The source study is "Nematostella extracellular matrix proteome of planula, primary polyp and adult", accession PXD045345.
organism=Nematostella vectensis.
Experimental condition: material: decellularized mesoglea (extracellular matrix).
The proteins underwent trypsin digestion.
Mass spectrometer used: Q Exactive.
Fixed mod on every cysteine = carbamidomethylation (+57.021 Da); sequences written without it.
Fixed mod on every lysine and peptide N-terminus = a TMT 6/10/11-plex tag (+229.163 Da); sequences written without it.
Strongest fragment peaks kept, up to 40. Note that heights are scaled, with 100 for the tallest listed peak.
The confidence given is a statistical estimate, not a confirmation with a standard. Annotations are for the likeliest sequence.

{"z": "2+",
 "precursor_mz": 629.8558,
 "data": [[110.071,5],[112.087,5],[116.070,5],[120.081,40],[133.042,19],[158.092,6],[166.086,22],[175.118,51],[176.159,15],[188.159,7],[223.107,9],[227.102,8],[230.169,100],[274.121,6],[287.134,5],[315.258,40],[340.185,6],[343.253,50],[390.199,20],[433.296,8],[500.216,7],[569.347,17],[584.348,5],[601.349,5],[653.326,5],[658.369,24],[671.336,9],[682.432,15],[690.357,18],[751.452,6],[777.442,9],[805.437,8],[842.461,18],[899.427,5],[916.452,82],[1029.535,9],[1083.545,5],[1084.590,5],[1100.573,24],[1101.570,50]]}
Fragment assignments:
175.118	y1+
690.357	y5+
916.452	y7+
343.253	b1+
569.347	b3+
682.432	b4+
842.461	b5+
1084.590	b7+
158.092	y1-NH3+
287.134	y2-NH3+
899.427	y7-NH3+
315.258	a1+
227.102	int PE
274.121	int LC
340.185	int PEL
500.216	int PELC
112.087	immonium R-NH3
133.042	immonium C(cam)
230.169	whole tag
Call: LPELCIER
Conf.: 99%
Modifications: only the fixed ones
Formula: C52[13C]4H96N13[15N]O16S
Calculated mass: 1257.6954 Da
Matched intensity: 62%
Backbone bonds with an ion: 5 of 7
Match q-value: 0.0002
Stretches of unproven order: P2-E3, I6-E7